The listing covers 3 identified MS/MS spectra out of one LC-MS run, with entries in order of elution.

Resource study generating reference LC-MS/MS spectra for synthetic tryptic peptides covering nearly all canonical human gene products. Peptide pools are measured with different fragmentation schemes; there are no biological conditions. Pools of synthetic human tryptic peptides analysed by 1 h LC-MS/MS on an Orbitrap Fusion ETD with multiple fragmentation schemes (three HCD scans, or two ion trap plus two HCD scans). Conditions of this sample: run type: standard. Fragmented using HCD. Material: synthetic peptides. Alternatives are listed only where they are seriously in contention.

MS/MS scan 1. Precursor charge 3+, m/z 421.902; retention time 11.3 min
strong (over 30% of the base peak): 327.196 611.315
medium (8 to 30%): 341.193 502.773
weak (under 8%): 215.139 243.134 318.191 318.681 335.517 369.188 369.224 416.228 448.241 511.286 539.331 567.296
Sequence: LEPRDQRPPR (0.90)
Calculated monoisotopic mass: 1262.6844 Da
Explained intensity: 96%
Bonds covered: 3 of 9
Neutral mass: 1262.684 Da
Order not shown by the fragments: L1-E2, P3-D5, Q6-R7, P8-R10
Peak annotations:
* 369.224 = y3
* 327.196 = y5^2+
* 511.286 = y8^2+
* 341.193 = y8^3+
* 243.134 = b2
* 611.315 = b5
* 448.241 = b7^2+
* 318.681 = y5-NH3^2+
* 502.773 = y8-NH3^2+
* 567.296 = y9-NH3^2+
* 215.139 = a2
* 416.228 = parent-NH3^3+
* 369.188 = int PRD

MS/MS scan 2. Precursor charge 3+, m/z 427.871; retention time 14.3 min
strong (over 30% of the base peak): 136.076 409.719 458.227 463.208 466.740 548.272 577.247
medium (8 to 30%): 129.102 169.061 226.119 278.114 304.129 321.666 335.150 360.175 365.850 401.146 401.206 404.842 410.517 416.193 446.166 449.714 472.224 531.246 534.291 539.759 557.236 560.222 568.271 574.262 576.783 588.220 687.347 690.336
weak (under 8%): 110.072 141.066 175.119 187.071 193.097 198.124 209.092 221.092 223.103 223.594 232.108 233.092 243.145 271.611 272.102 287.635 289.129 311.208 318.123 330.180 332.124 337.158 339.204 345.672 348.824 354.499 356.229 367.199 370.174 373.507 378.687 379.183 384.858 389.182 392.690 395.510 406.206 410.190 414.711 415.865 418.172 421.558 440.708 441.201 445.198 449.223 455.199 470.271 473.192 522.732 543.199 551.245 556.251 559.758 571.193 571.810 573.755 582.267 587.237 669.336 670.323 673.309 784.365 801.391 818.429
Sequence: EGYNKLNQC[Carbamidomethyl]R (0.99)
Calculated monoisotopic mass: 1280.5932 Da
Explained intensity: 63%
Bonds covered: 9 of 9
Neutral mass: 1280.591 Da
Order not shown by the fragments: none
Peak annotations:
* 175.119 = y1
* 335.150 = y2
* 463.208 = y3
* 232.108 = y3^2+
* 577.247 = y4
* 289.129 = y4^2+
* 690.336 = y5
* 345.672 = y5^2+
* 818.429 = y6
* 409.719 = y6^2+
* 466.740 = y7^2+
* 548.272 = y8^2+
* 365.850 = y8^3+
* 576.783 = y9^2+
* 384.858 = y9^3+
* 187.071 = b2
* 318.123 = y2-NH3
* 445.198 = y3-H2O
* 223.594 = y3-NH3^2+
* 560.222 = y4-NH3
* 673.309 = y5-NH3
* 337.158 = y5-NH3^2+
* 458.227 = y7-NH3^2+
* 539.759 = y8-NH3^2+
* 568.271 = y9-NH3^2+
* 169.061 = b2-H2O
* 332.124 = b3-H2O
* 446.166 = b4-H2O
* 574.262 = b5-H2O
* 287.635 = b5-H2O^2+
* 687.347 = b6-H2O
* 801.391 = b7-H2O
* 193.097 = int GY-CO
* 221.092 = int GY
* 243.145 = int NK
* 278.114 = int YN
* 356.229 = int NKL
* 406.206 = int YNK
* 470.271 = int NKLN
* 136.076 = immonium Y

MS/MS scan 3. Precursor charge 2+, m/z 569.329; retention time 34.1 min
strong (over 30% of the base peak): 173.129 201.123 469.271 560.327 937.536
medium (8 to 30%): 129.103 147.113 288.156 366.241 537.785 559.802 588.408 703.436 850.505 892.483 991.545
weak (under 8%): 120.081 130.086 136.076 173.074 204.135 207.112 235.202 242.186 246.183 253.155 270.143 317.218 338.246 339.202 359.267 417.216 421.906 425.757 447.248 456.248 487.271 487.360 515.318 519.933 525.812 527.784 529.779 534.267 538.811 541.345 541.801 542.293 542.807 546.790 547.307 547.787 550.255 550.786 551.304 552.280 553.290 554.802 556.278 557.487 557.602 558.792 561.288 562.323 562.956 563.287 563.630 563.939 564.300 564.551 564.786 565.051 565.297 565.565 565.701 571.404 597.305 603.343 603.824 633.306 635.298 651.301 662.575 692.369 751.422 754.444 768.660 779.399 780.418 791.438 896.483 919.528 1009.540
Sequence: SISFDTKLVK (0.99)
Calculated monoisotopic mass: 1136.6441 Da
Explained intensity: 72%
Bonds covered: 9 of 9
Neutral mass: 1136.643 Da
Order not shown by the fragments: none
Peak annotations:
* 147.113 = y1
* 246.183 = y2
* 359.267 = y3
* 487.360 = y4
* 588.408 = y5
* 703.436 = y6
* 850.505 = y7
* 425.757 = y7^2+
* 937.536 = y8
* 469.271 = y8^2+
* 525.812 = y9^2+
* 201.123 = b2
* 288.156 = b3
* 550.255 = b5
* 651.301 = b6
* 779.399 = b7
* 892.483 = b8
* 991.545 = b9
* 129.103 = y1-H2O
* 130.086 = y1-NH3
* 919.528 = y8-H2O
* 270.143 = b3-H2O
* 417.216 = b4-H2O
* 487.271 = b9-H2O^2+
* 173.129 = a2
* 560.327 = parent-H2O^2+
* 242.186 = int KL
* 120.081 = immonium F